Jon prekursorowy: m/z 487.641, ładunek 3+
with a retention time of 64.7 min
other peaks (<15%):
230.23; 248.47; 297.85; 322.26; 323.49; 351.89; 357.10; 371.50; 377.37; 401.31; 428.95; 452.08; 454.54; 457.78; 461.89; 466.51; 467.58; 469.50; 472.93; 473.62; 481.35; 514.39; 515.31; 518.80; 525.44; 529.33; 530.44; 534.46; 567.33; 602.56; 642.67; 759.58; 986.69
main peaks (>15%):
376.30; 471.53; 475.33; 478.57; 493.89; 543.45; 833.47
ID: (tmt)-LSLSEGK(ac)VK(tmt)
Confidence in the match: 98%
Next best: none in contention
Chemical formula: C60[13C]8H119N13[15N]2O19
Calculated mass: 1459.9016 Da
Bond coverage: 3 of 8
Observed mass: 1459.901 Da
Residues the ladder does not order: L1-E5, G6-K7
Fragment matches:
475.33: y2
543.45: b3 or b8^2
376.30: y1
493.89: b7^2
525.44: b3-H2O
377.37: y1 iso1
351.89: y4^2
534.46: b8-H2O^2
759.58: b5
986.69: b7

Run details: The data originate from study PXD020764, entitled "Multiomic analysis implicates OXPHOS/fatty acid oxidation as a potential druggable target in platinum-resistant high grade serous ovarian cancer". The sample analysed here came from Homo sapiens. Paired high grade serous ovarian cancer cell lines taken from three patients before and after acquiring platinum resistance were treated with carboplatin (8 and 24 hours) or vehicle, in biological triplicate, and profiled by multiomics to find pathways linked to resistance. These runs are the acetylome of the cell lines, multiplexed as six TMT-10plex groups, each with a pooled bridge channel. The sample: material: cells; health: high grade serous ovarian cancer; extract: acetyl-lysine peptide enrichment (acetylome); multiplexed conditions: cell line pairs (platinum-sensitive and resistant), carboplatin 8 h, 24 h or vehicle, plus bridge channel. enzyme=trypsin. Acquired on Orbitrap Fusion with CID. Low-resolution MS/MS; allow 0.5 m/z on fragment masses.